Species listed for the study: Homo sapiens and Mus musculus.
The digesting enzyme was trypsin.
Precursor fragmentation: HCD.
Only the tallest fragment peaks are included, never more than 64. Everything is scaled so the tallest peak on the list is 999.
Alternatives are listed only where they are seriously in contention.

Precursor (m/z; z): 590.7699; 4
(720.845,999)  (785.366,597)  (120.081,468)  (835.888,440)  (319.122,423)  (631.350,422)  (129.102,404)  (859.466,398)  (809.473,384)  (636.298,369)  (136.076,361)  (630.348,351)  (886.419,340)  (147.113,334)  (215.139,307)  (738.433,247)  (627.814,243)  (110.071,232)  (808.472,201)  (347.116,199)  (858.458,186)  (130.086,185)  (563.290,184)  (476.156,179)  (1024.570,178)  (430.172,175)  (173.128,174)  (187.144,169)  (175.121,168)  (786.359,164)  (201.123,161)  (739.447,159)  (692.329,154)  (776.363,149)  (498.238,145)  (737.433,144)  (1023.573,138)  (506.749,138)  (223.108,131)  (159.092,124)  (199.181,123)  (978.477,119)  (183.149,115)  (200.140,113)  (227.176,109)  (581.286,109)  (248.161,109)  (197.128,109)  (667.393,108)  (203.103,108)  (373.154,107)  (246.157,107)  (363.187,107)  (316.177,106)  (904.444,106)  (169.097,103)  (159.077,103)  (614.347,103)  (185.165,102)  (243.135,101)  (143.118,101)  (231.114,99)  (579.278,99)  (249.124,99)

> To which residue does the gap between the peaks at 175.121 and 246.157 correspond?
The difference is 71.036, which corresponds to alanine (A), residue mass 71.037.

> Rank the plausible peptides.
C[Carbamidomethyl]WELTTEGEEIAREGSHEAR
Est. probability: 0.99

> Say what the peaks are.
720.845 y(13)++; 785.366 y(7); 835.888 y(15)++; 319.122 a(2); 886.419 y(16)++; 627.814 y(11)++; 110.071 imm. H; 347.116 b(2); 563.290 y(10)++; 476.156 b(3); 175.121 y(1); 692.329 y(12)++; 776.363 y(14)-H2O++; 498.238 y(9)-NH3++; 506.749 y(9)++; 159.092 imm. W; 581.286 y(5)-H2O; 246.157 y(2)